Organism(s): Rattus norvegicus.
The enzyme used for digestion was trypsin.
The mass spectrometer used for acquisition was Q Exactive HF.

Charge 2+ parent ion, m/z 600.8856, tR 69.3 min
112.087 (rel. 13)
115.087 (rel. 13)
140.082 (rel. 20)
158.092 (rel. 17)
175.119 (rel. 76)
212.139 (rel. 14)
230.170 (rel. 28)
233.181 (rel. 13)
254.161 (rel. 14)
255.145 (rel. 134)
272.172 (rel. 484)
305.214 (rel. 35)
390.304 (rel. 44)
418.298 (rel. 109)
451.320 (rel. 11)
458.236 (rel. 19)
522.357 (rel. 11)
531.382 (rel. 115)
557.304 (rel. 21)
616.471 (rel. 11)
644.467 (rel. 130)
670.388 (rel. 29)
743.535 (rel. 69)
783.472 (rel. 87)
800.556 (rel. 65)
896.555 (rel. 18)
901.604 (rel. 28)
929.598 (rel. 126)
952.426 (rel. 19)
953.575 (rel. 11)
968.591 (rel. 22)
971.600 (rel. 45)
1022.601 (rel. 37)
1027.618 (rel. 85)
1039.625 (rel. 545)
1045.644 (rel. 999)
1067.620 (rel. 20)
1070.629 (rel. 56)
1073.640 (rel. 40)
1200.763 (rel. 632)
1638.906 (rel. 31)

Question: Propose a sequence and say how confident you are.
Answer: (tmtpro)-ILLVGEPR
Estimated confidence: near certain, 99%

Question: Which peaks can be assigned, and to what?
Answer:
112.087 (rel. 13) immonium R-NH3
115.087 (rel. 13) ?
140.082 (rel. 20) ?
158.092 (rel. 17) y1-NH3
175.119 (rel. 76) y1
212.139 (rel. 14) ?
230.170 (rel. 28) ?
233.181 (rel. 13) ?
254.161 (rel. 14) y2-H2O
255.145 (rel. 134) y2-NH3
272.172 (rel. 484) y2
305.214 (rel. 35) tag ion
390.304 (rel. 44) a1
418.298 (rel. 109) b1
451.320 (rel. 11) ?
458.236 (rel. 19) y4
522.357 (rel. 11) ?
531.382 (rel. 115) b2
557.304 (rel. 21) y5
616.471 (rel. 11) a3
644.467 (rel. 130) b3
670.388 (rel. 29) y6
743.535 (rel. 69) b4
783.472 (rel. 87) y7
800.556 (rel. 65) b5
896.555 (rel. 18) ?
901.604 (rel. 28) a6
929.598 (rel. 126) b6
952.426 (rel. 19) ?
953.575 (rel. 11) ?
968.591 (rel. 22) ?
971.600 (rel. 45) ?
1022.601 (rel. 37) ?
1027.618 (rel. 85) ?
1039.625 (rel. 545) ?
1045.644 (rel. 999) ?
1067.620 (rel. 20) ?
1070.629 (rel. 56) ?
1073.640 (rel. 40) ?
1200.763 (rel. 632) precursor
1638.906 (rel. 31) ?

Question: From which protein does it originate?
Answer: Mitochondrial Rho GTPase (Rhot1, A1L1L6), residues 20 to 27.

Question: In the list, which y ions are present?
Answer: y1, y2, y4, y5, y6 and y7.

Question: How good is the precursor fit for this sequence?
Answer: The calculated m/z is 600.8854, so the error is +0.3 ppm.

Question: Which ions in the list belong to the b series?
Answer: b1, b2, b3, b4, b5 and b6.